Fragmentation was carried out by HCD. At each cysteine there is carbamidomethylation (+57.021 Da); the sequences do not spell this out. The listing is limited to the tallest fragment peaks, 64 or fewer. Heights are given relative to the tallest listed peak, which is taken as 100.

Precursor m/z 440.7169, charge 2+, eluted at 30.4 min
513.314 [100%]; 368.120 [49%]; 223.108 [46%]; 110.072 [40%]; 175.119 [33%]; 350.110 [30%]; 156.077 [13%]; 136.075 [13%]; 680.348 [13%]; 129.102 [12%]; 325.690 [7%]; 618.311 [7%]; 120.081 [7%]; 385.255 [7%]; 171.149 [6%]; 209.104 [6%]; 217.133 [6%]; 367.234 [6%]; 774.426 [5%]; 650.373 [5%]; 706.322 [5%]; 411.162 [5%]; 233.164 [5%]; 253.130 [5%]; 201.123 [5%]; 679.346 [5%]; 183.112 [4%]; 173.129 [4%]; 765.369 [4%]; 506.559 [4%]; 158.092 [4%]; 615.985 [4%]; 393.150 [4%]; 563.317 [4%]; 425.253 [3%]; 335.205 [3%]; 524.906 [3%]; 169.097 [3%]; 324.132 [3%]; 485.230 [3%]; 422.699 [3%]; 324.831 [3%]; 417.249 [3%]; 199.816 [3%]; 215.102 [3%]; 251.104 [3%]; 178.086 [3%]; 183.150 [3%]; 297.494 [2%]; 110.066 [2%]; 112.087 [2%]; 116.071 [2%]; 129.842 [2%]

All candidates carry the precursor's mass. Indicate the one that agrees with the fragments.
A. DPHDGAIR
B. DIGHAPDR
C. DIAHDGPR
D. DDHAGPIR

D fits best. b and y ions matched to peaks: 2 for A, 2 for B, 2 for C and 7 for D.

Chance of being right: 90%
Peaks accounted for:
110.072: imm. H
112.087: imm. R-NH3
158.092: y1-NH3+
175.119: y1+
209.104: internal HA
324.132: internal DHA
325.690: y6++
350.110: b3-H2O+
368.120: b3+
385.255: y3+
425.253: y4-NH3+
513.314: y5+
650.373: y6+
706.322: b7+